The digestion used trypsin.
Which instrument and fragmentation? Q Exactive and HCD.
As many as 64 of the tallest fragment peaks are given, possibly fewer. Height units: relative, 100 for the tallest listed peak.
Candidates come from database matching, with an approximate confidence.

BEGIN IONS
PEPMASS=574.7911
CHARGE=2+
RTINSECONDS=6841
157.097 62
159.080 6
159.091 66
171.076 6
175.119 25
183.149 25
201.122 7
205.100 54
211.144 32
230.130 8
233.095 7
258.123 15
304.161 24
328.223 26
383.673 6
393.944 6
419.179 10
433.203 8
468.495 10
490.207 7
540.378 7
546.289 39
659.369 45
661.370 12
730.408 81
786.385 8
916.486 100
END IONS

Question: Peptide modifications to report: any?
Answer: None.

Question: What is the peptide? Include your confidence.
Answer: TMWAILEER - firm, 99%

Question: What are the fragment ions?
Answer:
159.091 Imm-W
175.119 y_1
205.100 a_2
230.130 internal-WA-CO
233.095 b_2
258.123 internal-WA
304.161 y_2
419.179 b_3
433.203 y_3
490.207 b_4
546.289 y_4
659.369 y_5
730.408 y_6
916.486 y_7